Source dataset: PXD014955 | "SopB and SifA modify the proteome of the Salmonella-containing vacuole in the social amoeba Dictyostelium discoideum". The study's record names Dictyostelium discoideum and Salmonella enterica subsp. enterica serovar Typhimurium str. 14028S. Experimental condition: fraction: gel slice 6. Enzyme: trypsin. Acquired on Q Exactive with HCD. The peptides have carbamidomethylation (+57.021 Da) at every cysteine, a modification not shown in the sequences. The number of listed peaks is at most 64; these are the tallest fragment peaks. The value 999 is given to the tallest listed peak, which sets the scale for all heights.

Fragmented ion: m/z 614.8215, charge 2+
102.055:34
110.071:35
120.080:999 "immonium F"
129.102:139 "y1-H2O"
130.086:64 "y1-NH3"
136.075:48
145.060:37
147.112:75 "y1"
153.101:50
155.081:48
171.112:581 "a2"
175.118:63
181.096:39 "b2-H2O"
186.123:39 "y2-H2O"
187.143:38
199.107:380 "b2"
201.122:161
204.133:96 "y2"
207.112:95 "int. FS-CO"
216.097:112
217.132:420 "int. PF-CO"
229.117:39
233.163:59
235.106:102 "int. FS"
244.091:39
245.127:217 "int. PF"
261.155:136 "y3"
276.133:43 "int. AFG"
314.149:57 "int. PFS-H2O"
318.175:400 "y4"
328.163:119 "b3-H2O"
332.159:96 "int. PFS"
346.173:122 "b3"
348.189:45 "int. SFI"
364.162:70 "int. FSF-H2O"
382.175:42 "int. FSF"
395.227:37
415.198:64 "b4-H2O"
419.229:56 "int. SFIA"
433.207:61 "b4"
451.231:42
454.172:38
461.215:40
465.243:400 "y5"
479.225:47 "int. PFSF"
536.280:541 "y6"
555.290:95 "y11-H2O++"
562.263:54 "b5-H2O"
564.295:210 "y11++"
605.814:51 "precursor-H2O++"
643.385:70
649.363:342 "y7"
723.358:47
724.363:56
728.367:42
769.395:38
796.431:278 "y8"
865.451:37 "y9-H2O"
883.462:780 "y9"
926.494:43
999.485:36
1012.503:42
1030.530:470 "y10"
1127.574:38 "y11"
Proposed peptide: TPFSFIAFGGGK (confidence 0.99)
Explained intensity: 86% | Backbone bonds with an ion: 11 of 11 | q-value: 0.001 | Source protein: Probable lanosterol 14-alpha demethylase (cyp51, Q1ZXH9) | Location: 399-410 | Protein's organism: Dictyostelium discoideum | Measured neutral mass: 1227.628 Da | Residues whose order the peaks leave open: none